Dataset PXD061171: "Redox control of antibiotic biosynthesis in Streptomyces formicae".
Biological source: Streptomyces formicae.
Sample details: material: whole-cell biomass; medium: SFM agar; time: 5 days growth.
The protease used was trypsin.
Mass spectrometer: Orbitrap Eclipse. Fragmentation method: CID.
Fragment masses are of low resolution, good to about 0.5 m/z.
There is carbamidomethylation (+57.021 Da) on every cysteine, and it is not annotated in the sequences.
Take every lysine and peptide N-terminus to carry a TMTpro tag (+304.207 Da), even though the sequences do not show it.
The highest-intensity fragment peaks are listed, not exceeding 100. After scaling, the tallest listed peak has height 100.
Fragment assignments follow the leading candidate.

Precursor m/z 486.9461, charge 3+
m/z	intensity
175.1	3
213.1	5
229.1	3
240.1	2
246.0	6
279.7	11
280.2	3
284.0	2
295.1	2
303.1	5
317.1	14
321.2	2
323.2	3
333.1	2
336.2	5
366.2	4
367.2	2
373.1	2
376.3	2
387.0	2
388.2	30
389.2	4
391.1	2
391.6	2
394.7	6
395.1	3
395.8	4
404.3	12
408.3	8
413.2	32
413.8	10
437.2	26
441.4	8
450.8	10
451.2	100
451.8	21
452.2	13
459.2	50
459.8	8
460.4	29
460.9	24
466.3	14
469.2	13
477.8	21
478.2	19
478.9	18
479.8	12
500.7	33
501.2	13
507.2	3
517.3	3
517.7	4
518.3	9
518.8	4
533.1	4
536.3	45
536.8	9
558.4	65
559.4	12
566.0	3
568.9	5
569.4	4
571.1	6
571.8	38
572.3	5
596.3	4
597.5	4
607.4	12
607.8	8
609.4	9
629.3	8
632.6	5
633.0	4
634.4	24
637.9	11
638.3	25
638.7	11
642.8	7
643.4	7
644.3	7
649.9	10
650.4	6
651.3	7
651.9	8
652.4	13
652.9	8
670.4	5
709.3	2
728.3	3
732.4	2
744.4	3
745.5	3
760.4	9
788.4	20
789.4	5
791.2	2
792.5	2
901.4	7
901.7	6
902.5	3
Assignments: y1 (175.1), y2 (246.0), y3 (317.1), y4 (388.2), y5 (459.2), y6 (558.4), y6 2+ (279.7), y7 2+ (336.2), y8 (728.3), y9 2+ (413.2), y10 2+ (477.8), b1 (376.3), b3 (634.4), b5 (788.4), b6 (901.4), b6 2+ (451.2), b7 2+ (500.7), b8 2+ (536.3), b9 2+ (571.8), b10 2+ (607.4), a5 (760.4), y4 M+1 (389.2), y6 M+1 (559.4), b5 M+1 (789.4)
Leading candidate: AEEPGIVAAAAR [0.99]
Precursor error: +0.1 ppm | Matched intensity: 49% | Cleavages seen: 11 of 11 | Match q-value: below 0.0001 | Protein match: Aminotransferase (KY5_1773, A0A291Q4X3) | Location: 60-71 | Species: Streptomyces formicae | Stretches of unproven order: none